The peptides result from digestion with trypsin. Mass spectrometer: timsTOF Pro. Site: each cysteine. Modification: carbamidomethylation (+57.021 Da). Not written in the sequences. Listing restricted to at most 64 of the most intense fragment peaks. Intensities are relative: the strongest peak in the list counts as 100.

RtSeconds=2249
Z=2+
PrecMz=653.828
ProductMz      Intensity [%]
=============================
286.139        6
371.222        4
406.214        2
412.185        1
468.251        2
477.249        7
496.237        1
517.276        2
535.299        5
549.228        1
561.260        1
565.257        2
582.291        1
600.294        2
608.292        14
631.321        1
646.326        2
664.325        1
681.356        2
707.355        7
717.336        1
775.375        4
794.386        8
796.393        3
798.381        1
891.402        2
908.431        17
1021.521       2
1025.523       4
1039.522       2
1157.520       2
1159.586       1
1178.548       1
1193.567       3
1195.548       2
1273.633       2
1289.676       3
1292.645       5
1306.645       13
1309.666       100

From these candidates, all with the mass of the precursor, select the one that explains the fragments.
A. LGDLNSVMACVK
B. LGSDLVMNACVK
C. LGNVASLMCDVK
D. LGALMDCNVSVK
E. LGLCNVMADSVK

(A)
Ion types: b and y; matched: 10 for A, 3 for B, 1 for C, 1 for D and 1 for E.

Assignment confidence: 0.99
Assignments:
- y_3, 406.214
- y_4, 477.249
- y_5, 608.292
- y_6, 707.355
- y_7, 794.386
- y_8, 908.431
- y_9, 1021.521
- y_11, 1193.567
- b_3, 286.139
- b_6, 600.294
- y_8-NH3, 891.402
- b_5-NH3, 496.237
- b_6-H2O, 582.291
- b_7-H2O, 681.356
- precursor, 1306.645